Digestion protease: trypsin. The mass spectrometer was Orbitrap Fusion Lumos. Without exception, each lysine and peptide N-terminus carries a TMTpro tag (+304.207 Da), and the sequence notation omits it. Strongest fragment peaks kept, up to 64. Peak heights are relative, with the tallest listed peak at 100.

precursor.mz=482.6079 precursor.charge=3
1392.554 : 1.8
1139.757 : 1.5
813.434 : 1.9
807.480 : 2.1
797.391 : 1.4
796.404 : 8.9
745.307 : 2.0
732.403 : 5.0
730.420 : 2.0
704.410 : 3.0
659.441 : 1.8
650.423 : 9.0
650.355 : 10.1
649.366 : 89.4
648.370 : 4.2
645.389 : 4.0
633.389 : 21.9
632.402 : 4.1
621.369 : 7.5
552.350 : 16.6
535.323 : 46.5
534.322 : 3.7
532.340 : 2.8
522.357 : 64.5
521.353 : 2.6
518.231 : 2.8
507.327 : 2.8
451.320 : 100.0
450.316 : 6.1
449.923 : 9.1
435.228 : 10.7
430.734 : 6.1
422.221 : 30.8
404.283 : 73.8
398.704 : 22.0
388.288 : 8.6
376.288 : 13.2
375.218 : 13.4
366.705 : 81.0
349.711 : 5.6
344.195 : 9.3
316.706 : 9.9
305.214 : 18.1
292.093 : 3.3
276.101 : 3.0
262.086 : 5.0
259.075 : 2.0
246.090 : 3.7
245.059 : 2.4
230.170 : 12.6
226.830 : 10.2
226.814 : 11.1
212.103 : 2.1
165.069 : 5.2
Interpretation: VMNM(ox)QAK
Chance of being right: 99%
Alternatives: none close
Mods: oxidation on M4 | Elemental formula: C49[13C]14H110N12[15N]4O17S2 | Monoisotopic mass: 1444.8027 Da | Precursor error: -0.6 ppm | Matched intensity: 58% | Observed mass: 1444.802 Da
Peaks accounted for: int(MN) = 246.09, int(NM(ox)) = 262.09, int(M(ox)Q) = 276.10, intact tag = 305.21, a1+ = 376.29, b1+ = 404.28, y1+ = 451.32, a2+ = 507.33, y2+ = 522.36, b2+ = 535.32, a3+ = 621.37, y3-H2O+ = 632.40, y3-NH3+ = 633.39, b3+ = 649.37, b4-CH4SO+ = 732.40, b4+ = 796.40